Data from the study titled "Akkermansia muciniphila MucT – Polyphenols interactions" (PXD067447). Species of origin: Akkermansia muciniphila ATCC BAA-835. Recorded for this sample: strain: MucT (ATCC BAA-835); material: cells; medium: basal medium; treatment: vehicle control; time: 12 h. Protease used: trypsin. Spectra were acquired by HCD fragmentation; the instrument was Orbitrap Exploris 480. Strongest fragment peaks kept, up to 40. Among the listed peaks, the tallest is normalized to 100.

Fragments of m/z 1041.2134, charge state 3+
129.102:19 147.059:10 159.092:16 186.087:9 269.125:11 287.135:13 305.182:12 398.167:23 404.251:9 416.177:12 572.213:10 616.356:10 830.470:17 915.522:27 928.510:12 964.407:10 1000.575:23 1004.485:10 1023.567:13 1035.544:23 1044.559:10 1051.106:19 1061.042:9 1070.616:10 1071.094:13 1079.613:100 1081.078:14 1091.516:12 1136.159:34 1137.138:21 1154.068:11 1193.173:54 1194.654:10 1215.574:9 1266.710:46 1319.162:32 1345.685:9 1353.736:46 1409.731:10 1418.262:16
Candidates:
  GGATEC[+71.0371]FNLGTGLGLSVREILETAEKVTGK (40%)
Fragment ions:
m/z 129.102: y1-H2O
m/z 186.087: b3
m/z 269.125: b4-H2O
m/z 287.135: b4
m/z 305.182: y3
m/z 398.167: b5-H2O
m/z 404.251: y4
m/z 416.177: b5
m/z 572.213: b6-H2O
m/z 830.470: y15++
m/z 915.522: y17++
m/z 964.407: b9
m/z 1000.575: y19++
m/z 1035.544: precursor-NH3+++
m/z 1051.106: y20++
m/z 1070.616: y21-H2O++
m/z 1071.094: y21-NH3++
m/z 1079.613: y21++
m/z 1136.159: y22++
m/z 1193.173: y23++
m/z 1266.710: y24++
m/z 1353.736: y25++
m/z 1409.731: y26-NH3++
m/z 1418.262: y26++